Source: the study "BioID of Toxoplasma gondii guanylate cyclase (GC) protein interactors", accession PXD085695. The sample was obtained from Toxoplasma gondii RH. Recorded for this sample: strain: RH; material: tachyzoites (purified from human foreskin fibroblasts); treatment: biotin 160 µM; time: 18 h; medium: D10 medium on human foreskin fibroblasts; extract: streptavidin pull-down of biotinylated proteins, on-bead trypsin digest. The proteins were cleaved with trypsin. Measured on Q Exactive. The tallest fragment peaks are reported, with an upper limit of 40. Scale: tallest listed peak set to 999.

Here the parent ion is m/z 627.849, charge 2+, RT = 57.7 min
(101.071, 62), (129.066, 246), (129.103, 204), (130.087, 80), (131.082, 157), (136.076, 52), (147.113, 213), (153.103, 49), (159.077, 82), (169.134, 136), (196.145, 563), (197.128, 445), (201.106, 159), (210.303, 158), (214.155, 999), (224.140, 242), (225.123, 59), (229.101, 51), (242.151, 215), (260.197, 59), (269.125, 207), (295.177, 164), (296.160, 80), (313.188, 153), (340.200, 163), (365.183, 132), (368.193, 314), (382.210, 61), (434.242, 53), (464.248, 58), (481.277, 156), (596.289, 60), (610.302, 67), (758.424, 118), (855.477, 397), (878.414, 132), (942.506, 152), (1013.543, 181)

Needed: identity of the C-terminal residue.
It is lysine (K).

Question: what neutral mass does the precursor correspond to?
Mass (neutral) 1253.683 Da, computed as (m/z − 1.00728) × 2.

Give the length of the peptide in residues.
Number of residues: 12.

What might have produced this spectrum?
#1 QIASPMPGNVLK: 0.99

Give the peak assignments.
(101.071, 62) [a1], (129.066, 246) [?], (129.103, 204) [y1-H2O], (130.087, 80) [y1-NH3], (131.082, 157) [internal-AS-CO], (136.076, 52) [?], (147.113, 213) [y1], (153.103, 49) [?], (159.077, 82) [internal-AS], (169.134, 136) [?], (196.145, 563) [?], (197.128, 445) [?], (201.106, 159) [internal-PM-CO], (210.303, 158) [?], (214.155, 999) [a2], (224.140, 242) [b2-H2O], (225.123, 59) [b2-NH3], (229.101, 51) [internal-PM], (242.151, 215) [b2], (260.197, 59) [y2], (269.125, 207) [internal-PGN], (295.177, 164) [b3-H2O], (296.160, 80) [b3-NH3], (313.188, 153) [b3], (340.200, 163) [?], (365.183, 132) [?], (368.193, 314) [internal-PGNV], (382.210, 61) [b4-H2O], (434.242, 53) [?], (464.248, 58) [?], (481.277, 156) [internal-PGNVL], (596.289, 60) [internal-PMPGNV], (610.302, 67) [b6-H2O], (758.424, 118) [y7], (855.477, 397) [y8], (878.414, 132) [b9-H2O], (942.506, 152) [y9], (1013.543, 181) [y10]

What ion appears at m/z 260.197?
At m/z 260.197 the ion is y2, which denotes the last 2 residues (LK), charge 1+.

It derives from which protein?
pyruvate carboxylase (BN1205_032410, V4YQK1), residues 1324 to 1335.